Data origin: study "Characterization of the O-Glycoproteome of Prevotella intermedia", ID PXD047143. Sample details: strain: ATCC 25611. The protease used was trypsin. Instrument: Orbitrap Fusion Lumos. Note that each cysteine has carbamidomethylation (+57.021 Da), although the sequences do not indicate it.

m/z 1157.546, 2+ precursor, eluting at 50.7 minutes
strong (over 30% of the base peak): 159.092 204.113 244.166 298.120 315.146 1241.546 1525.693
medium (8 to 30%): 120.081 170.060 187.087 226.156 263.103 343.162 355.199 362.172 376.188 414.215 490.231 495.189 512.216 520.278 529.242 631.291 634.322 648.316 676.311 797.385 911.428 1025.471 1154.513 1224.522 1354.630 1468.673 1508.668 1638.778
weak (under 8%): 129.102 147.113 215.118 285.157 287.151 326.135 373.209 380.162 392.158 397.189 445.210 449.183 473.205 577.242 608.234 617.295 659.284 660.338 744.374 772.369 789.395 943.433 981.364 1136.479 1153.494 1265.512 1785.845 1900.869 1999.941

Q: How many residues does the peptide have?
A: Residues: 19.

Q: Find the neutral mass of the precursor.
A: The value is 2313.077 Da, the product of (m/z − 1.00728) and 2.

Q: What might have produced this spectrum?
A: WQVDFIGNISENNYNFEPK
ID confidence: very strong
Other possibilities: n/a

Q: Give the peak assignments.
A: 120.08 = immonium F, 129.10 = y1-H2O, 147.11 = y1, 159.09 = immonium W, 226.16 = y2-H2O, 244.17 = y2, 263.10 = int DF, 285.16 = int IGN, 287.15 = a2, 298.12 = b2-NH3, 315.15 = b2, 343.16 = int QVD, 355.20 = y3-H2O, 362.17 = int VDF, 373.21 = y3, 376.19 = int DFI, 392.16 = int NNY, 397.19 = b3-NH3, 414.22 = b3, 490.23 = int QVDF, 512.22 = b4-NH3, 520.28 = y4, 529.24 = b4, 617.30 = y5-NH3, 634.32 = y5, 648.32 = a5, 659.28 = b5-NH3, 676.31 = b5, 772.37 = b6-NH3, 789.40 = b6, 797.39 = y6, 911.43 = y7, 943.43 = b8-NH3, 1025.47 = y8, 1154.51 = y9, 1224.52 = y10-NH3, 1241.55 = y10, 1354.63 = y11, 1468.67 = y12, 1508.67 = y13-NH3, 1525.69 = y13, 1638.78 = y14, 1785.85 = y15, 1900.87 = y16, 1999.94 = y17

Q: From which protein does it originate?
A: TonB-dependent receptor (CTM46_10115, A0A2D3LMQ5), residues 300 to 318 (shared; other genes: 9).

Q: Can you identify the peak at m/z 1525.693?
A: At m/z 1525.693: y13, corresponding to the last 13 residues (GNISENNYNFEPK), charge 1+.